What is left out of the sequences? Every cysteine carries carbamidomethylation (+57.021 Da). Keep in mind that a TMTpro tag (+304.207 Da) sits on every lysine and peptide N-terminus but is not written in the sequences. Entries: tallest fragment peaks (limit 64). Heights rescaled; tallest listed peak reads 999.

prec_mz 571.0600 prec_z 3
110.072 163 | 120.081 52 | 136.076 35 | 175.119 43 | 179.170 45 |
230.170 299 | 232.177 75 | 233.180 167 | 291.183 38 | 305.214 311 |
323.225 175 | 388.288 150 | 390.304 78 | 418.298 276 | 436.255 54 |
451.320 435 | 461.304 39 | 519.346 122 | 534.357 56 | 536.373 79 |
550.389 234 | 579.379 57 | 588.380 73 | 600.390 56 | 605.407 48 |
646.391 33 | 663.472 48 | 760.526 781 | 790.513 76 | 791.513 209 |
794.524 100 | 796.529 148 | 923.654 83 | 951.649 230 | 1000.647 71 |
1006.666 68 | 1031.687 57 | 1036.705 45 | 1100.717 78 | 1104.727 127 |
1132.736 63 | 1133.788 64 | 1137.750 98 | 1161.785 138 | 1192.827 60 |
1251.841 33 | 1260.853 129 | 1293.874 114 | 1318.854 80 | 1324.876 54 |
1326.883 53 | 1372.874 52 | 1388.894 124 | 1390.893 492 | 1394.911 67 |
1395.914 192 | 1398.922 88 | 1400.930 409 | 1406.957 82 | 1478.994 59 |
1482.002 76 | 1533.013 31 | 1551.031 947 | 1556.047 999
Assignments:
451.32 → y1 +K
550.39 → y2 +V
663.47 → y3 +I
760.53 → y4 +P
1192.83 → y5 +K
1293.87 → y6 +T
418.30 → b1 +L
519.35 → b2 +T
951.65 → b3 +K
1161.79 → b5 +PI
1260.85 → b6 +V
390.30 → a1
923.65 → a3
1133.79 → a5
305.21 → tag ion
Assignment: LTKPIVK [firm, 99%]
Modified residues: only the fixed ones
Monoisotopic mass: 1710.1589 Da
Precursor mass error: -0.4 ppm
Share of listed intensity explained: 32%
Backbone bonds with an ion: 6 of 6
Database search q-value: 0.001
Protein match: DBIRD complex subunit ZNF326 (ZNF326, A0A9F2N5L3)
Protein positions: 236-242
Species: Python bivittatus
Order taken from the database: none

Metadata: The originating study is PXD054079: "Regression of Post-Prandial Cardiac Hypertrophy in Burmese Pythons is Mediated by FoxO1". Sample origin: Python bivittatus. The sample: material: heart ventricle tissue; mixed: pooled feeding timepoints (TMT multiplex). Proteolytic enzyme: trypsin. Measured on Q Exactive HF-X. Fragments with a clear isotope pattern were recalculated as singly charged ions.